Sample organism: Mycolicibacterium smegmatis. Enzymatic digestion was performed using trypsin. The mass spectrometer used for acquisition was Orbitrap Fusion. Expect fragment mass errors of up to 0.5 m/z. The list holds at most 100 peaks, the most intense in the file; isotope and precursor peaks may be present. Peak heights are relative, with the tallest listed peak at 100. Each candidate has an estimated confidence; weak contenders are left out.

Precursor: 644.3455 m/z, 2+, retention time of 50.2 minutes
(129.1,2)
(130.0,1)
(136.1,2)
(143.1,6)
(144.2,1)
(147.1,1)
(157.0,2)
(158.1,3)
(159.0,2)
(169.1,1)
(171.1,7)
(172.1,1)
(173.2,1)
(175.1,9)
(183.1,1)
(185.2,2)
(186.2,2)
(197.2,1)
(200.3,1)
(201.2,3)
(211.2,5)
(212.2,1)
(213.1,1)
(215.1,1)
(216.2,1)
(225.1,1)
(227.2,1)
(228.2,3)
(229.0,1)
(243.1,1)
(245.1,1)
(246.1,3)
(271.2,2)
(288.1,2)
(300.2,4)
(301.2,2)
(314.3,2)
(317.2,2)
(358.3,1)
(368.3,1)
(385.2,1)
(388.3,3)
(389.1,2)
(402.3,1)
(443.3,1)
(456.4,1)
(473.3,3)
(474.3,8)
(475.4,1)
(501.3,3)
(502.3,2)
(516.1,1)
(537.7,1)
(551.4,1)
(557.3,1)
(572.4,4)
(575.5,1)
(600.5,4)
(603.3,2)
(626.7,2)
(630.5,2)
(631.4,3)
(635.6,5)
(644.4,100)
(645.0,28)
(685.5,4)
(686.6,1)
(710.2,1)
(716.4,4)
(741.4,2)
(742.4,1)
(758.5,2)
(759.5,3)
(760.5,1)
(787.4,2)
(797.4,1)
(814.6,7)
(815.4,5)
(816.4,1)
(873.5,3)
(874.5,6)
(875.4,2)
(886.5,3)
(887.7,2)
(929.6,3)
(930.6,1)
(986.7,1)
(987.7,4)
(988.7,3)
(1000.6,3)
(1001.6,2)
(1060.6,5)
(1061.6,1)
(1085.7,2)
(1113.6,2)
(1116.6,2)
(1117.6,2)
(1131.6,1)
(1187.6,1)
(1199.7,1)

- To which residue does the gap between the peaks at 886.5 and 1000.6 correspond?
  Gap 114.1: asparagine (N), residue mass 114.0.

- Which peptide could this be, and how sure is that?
  ARMDELVANLR
How sure: 99%

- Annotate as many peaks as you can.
  m/z 175.1: y1
m/z 474.3: b4
m/z 814.6: y7
m/z 211.2: b2-NH3
m/z 635.6: p-H2O^2
m/z 1060.6: y9
m/z 572.4: y5
m/z 685.5: y6
m/z 716.4: b6
m/z 929.6: y8
m/z 1000.6: b9
m/z 473.3: y4
m/z 228.2: b2
m/z 886.5: b8
m/z 288.1: y2
m/z 603.3: b5
m/z 1113.6: b10
m/z 887.7: b8+i
m/z 1001.6: b9+i
m/z 271.2: y2-NH3
m/z 402.3: y3
m/z 686.6: y6+i
m/z 475.4: b4+i
m/z 1061.6: y9+i
m/z 1199.7: y10-NH3
m/z 930.6: y8+i
m/z 797.4: b7-H2O
m/z 200.3: a2

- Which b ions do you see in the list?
  b2, b4, b5, b6, b8, b9 and b10.

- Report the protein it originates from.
  PgPepO oligopeptidase Metallo peptidase MEROPS family M13 (MSMEI_0227, I7FCS2), residues 361 to 371.